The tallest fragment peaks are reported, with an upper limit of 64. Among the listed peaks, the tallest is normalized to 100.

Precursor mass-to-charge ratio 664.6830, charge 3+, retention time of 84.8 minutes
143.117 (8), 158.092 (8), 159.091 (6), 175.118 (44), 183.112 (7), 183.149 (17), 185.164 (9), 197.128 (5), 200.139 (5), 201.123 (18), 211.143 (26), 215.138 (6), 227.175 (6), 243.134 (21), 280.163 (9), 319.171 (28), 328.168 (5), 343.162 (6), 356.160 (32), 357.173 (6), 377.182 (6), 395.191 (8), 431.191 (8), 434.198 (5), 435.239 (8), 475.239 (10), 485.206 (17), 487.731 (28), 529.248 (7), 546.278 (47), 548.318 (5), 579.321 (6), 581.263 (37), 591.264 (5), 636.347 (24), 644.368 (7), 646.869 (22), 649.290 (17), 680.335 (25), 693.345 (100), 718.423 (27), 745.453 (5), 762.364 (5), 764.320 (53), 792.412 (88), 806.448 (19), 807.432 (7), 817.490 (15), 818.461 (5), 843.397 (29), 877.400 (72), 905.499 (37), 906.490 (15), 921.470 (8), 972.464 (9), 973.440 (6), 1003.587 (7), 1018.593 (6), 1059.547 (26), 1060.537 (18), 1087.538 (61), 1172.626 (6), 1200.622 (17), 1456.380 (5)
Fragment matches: 175.118 y(1), 475.239 y(3), 546.278 y(4), 693.345 y(5), 792.412 y(6), 905.499 y(7), 649.290 b(5), 764.320 b(6), 877.400 b(7), 487.731 b(8) 2+, 1087.538 b(9), 1200.622 b(10), 158.092 y(1)-NH3, 529.248 y(4)-NH3, 1059.547 a(9), 1172.626 a(10), 183.149 int LP-CO, 211.143 int LP, 227.175 int LI, 159.091 imm(W)
Putative IDs:
1. DFRTEDLPLIVFANWR | 0.99
Modified residues: none | Monoisotopic mass: 1991.0265 Da | Precursor error: +0.3 ppm | Intensity explained: 56% | Bond coverage: 10 of 15 | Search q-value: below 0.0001 | From protein: Biotin carboxylase (ACC2, B7GEB5) | Residues: 1965-1980 | Neutral mass: 1991.027 Da | Order taken from the database: D1-E5, N14-W15

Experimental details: The sample is from Phaeodactylum tricornutum. Conditions of this sample: material: cells. The proteins had been digested by trypsin. Recorded on Q Exactive Plus.